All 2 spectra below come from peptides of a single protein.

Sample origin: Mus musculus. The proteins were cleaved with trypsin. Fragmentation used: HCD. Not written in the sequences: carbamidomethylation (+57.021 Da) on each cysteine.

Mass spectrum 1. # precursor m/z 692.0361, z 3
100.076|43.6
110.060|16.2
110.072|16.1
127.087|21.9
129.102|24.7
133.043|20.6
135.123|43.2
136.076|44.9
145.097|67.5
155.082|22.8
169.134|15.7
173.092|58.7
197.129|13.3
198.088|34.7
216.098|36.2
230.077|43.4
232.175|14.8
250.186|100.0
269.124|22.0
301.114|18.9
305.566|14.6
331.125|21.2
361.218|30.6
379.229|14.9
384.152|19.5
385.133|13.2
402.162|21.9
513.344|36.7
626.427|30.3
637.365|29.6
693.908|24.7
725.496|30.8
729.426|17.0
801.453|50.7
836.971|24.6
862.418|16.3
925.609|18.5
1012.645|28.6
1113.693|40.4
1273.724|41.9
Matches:
- ATNDAGSALCTSSIVIK[+6.0201]EPK[+6.0201] (99%)
Assigned peaks:
100.076|43.6 "?"
110.060|16.2 "?"
110.072|16.1 "?"
127.087|21.9 "?"
129.102|24.7 "?"
133.043|20.6 "C(cam) immonium"
135.123|43.2 "y1-H2O"
136.076|44.9 "?"
145.097|67.5 "a2"
155.082|22.8 "b2-H2O"
169.134|15.7 "?"
173.092|58.7 "b2"
197.129|13.3 "?"
198.088|34.7 "int. TN-H2O"
216.098|36.2 "int. TN"
230.077|43.4 "int. ND"
232.175|14.8 "y2-H2O"
250.186|100.0 "y2"
269.124|22.0 "b3-H2O"
301.114|18.9 "int. NDA"
305.566|14.6 "?"
331.125|21.2 "int. TND"
361.218|30.6 "y3-H2O"
379.229|14.9 "y3"
384.152|19.5 "b4-H2O"
385.133|13.2 "b4-NH3"
402.162|21.9 "b4"
513.344|36.7 "y4"
626.427|30.3 "y5"
637.365|29.6 "y11(2+)"
693.908|24.7 "y12(2+)"
725.496|30.8 "y6"
729.426|17.0 "y13(2+)"
801.453|50.7 "y15(2+)"
836.971|24.6 "y16(2+)"
862.418|16.3 "?"
925.609|18.5 "y8"
1012.645|28.6 "y9"
1113.693|40.4 "y10"
1273.724|41.9 "y11"

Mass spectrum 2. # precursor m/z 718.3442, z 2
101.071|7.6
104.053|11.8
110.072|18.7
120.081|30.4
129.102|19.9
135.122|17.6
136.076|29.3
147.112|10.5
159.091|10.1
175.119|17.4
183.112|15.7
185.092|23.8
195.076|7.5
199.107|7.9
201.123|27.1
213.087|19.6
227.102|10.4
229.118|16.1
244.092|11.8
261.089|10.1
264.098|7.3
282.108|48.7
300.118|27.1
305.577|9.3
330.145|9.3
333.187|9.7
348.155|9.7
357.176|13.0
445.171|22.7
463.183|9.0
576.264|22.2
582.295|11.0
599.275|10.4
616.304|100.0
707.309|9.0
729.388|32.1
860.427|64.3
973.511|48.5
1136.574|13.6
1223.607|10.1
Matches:
- DPSYLMLPGESAR (99%)
Assigned peaks:
101.071|7.6 "?"
104.053|11.8 "M immonium"
110.072|18.7 "?"
120.081|30.4 "?"
129.102|19.9 "?"
135.122|17.6 "?"
136.076|29.3 "Y immonium"
147.112|10.5 "?"
159.091|10.1 "?"
175.119|17.4 "y1"
183.112|15.7 "?"
185.092|23.8 "a2"
195.076|7.5 "b2-H2O"
199.107|7.9 "?"
201.123|27.1 "?"
213.087|19.6 "b2"
227.102|10.4 "?"
229.118|16.1 "?"
244.092|11.8 "?"
261.089|10.1 "?"
264.098|7.3 "?"
282.108|48.7 "b3-H2O"
300.118|27.1 "b3"
305.577|9.3 "?"
330.145|9.3 "int. PSY-H2O"
333.187|9.7 "y3"
348.155|9.7 "int. PSY"
357.176|13.0 "?"
445.171|22.7 "b4-H2O"
463.183|9.0 "b4"
576.264|22.2 "b5"
582.295|11.0 "?"
599.275|10.4 "y6-NH3"
616.304|100.0 "y6"
707.309|9.0 "b6"
729.388|32.1 "y7"
860.427|64.3 "y8"
973.511|48.5 "y9"
1136.574|13.6 "y10"
1223.607|10.1 "y11"

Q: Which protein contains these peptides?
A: Titin (Ttn, A2ASS6).